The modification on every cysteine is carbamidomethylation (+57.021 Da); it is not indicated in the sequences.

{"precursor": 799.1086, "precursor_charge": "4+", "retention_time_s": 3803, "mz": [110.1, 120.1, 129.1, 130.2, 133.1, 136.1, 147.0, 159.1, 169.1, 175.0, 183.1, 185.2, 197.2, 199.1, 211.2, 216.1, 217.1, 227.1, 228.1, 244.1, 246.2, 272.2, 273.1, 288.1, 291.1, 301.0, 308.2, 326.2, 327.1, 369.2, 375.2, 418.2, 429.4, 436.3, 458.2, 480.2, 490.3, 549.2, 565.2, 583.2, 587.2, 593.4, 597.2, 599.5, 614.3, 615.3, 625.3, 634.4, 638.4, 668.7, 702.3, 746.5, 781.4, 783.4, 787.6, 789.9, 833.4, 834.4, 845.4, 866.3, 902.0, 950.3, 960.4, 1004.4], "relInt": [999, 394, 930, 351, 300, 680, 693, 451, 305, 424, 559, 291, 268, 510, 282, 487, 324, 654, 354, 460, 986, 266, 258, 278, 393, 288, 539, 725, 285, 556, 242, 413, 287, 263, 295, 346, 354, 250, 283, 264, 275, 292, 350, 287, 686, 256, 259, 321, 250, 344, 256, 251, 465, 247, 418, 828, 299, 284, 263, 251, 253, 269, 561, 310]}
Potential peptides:
- CM[Oxidation]QM[Oxidation]AMHGVDTPIDYLNSHGTSTPVGDVK (0.80)
- CM[Oxidation]QMAM[Oxidation]HGVDTPIDYLNSHGTSTPVGDVK (0.15)
Neutral mass: 3192.405 Da
Identified fragments, assuming the first: 147.0 (y1+), 246.2 (y2+), 418.2 (y4+), 614.3 (y6+), 960.4 (y10+), 549.2 (y11++), 845.4 (y16++), 902.0 (y17++), 950.3 (y18++), 583.2 (b4+), 490.3 (b8++), 597.2 (b10++), 129.1 (y1-H2O+), 565.2 (b4-H2O+), 133.1 (a1+), 110.1 (Imm-H), 136.1 (Imm-Y), 615.3 (y6+ isotope)

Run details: Biological source: Salmonella phage SPN3US. Recorded for this sample: material: cells; medium: M9CA medium with glucose. The digestion used trypsin. These spectra were measured on Orbitrap Fusion Lumos. Fragment masses are of low resolution, good to about 0.5 m/z.